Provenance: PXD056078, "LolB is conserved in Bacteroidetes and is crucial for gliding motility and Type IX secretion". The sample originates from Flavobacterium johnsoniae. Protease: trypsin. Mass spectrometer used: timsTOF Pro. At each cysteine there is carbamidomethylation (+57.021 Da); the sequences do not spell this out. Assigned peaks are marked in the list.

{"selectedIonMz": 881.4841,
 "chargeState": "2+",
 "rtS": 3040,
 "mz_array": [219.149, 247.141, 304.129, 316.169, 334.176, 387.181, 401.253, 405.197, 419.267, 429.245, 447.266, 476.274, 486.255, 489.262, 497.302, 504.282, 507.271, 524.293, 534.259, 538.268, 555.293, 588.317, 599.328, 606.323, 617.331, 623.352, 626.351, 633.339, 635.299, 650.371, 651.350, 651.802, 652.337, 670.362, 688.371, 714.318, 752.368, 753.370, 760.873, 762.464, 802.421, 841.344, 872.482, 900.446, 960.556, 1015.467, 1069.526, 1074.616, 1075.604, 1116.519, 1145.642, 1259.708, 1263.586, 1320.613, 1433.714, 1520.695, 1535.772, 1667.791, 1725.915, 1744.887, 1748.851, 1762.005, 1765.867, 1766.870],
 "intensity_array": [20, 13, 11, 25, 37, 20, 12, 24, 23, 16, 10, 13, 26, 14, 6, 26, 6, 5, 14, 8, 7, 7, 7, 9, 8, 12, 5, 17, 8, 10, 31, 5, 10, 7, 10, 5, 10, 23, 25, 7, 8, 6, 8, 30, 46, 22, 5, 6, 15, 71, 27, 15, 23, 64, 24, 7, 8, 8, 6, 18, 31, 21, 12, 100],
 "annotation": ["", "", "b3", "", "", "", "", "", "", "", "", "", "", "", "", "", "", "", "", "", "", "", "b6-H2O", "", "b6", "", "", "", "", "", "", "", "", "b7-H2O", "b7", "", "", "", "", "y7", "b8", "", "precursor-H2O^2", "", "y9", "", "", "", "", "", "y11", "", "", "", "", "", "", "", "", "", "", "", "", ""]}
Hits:
1) TMATVLANPTIFNIAGK | very likely
Bond coverage: 5 of 16
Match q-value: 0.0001
Residues whose order the peaks leave open: T1-A3, T4-L6, P9-T10, I11-K17